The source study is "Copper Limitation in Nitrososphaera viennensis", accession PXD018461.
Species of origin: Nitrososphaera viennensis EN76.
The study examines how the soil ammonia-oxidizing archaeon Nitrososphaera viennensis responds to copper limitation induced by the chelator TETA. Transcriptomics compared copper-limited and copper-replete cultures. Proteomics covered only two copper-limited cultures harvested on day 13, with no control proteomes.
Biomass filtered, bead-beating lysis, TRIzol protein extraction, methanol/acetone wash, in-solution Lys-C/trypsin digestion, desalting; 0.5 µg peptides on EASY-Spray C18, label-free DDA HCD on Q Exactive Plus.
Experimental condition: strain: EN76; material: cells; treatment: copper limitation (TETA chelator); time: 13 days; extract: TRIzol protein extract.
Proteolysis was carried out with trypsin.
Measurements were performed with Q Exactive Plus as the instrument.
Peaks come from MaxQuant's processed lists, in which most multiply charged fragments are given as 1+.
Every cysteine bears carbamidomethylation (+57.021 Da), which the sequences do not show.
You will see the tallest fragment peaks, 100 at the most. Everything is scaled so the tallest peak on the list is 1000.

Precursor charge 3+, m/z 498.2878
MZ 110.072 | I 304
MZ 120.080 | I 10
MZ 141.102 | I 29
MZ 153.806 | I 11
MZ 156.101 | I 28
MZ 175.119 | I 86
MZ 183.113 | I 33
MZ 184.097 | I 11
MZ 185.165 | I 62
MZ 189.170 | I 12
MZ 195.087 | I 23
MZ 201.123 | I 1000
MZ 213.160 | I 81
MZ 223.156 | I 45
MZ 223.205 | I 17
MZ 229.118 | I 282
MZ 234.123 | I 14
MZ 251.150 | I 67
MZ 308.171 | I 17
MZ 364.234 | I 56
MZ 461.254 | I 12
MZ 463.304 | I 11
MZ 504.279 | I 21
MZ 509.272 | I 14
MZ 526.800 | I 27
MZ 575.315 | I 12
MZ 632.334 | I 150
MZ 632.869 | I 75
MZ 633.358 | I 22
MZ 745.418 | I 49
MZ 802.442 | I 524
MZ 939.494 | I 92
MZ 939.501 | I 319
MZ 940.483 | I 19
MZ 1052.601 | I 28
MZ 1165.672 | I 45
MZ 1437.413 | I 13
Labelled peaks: a2 (201.123); y8 (802.442); y9 (939.501); Imm-H (110.072); b2 (229.118); y6 (632.334); y1 (175.119); internal LV (213.160); y12 2+ (632.869); internal LH (251.150); internal LV-CO (185.165); internal LLH (364.234); y7 (745.418); y11 (1165.672); internal LH-CO (223.156); y10 (1052.601); y10 2+ (526.800); internal HG (195.087); y4 (504.279); internal LHG (308.171); y9-H2O 2+ (461.254); y5 (575.315); internal VLLH (463.304)
Match: DLVLLHGLGASLER, probability 0.99
Modifications: none; Formula: C66H113N19O20; Calculated monoisotopic mass: 1491.8409 Da; Intensity explained: 91%; Bond coverage: 10 of 13; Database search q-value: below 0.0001; Protein's organism: Nitrososphaera viennensis; Neutral mass: 1491.842 Da; Residues whose order the peaks leave open: D1-L2, S11-E13